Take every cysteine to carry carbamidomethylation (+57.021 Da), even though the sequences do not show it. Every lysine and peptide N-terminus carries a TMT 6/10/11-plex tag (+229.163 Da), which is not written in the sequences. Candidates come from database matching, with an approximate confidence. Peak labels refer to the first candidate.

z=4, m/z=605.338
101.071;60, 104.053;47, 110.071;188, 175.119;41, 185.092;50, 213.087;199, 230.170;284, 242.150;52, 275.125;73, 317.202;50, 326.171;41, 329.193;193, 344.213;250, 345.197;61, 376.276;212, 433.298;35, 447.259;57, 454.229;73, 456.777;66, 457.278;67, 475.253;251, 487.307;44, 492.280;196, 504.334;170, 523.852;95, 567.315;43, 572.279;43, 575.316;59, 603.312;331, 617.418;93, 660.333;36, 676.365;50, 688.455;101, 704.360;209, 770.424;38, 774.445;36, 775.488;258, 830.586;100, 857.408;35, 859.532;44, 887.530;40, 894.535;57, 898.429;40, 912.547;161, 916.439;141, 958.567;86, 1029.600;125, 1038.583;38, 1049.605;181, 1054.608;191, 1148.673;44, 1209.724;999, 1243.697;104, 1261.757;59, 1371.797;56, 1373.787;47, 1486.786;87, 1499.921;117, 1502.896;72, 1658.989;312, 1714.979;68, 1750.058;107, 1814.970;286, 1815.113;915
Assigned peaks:
y1	376.276
y2	504.334
y3	617.418
y4	688.455
y5	775.488
y6	912.547
y6^2+	456.777
y7	1049.605
y8	1148.673
y9	1261.757
y11	1502.896
y13	1714.979
b1	344.213
b2	475.253
b3	603.312
b4	704.360
b6	916.439
y2-NH3	487.307
y6-H2O	894.535
y10-H2O	1371.797
b6-H2O	898.429
a2	447.259
a3	575.316
a4	676.365
int PDI	326.171
int PDIQ	454.229
int PDIQL	567.315
Imm-Q	101.071
Imm-M	104.053
Imm-H	110.071
tag ion	230.170
y6^2+ iso1	457.278
Assignment: NMQTPDIQLVHHSAIQK
Match probability: 0.99
PTMs: only the fixed ones
Share of listed intensity explained: 44%
Protein match: Epsilon-sarcoglycan (SGCE, O43556)
Residues: 350-366
Order not fixed by the main ion series: P5-D6, I7-Q8

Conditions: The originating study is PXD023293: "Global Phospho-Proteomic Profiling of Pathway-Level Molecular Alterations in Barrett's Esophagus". organism=Homo sapiens. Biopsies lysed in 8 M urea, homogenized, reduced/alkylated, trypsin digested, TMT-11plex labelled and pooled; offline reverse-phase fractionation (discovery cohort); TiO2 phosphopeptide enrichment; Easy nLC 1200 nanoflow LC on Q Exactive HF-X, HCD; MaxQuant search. Conditions of this sample: material: esophageal biopsy; multiplexed: Barrett's esophagus, paired adjacent normal and non-Barrett's control biopsies. The peptides result from digestion with trypsin. Acquisition instrument: Q Exactive HF-X. Charge deconvolution was applied to those fragments whose charge was readable.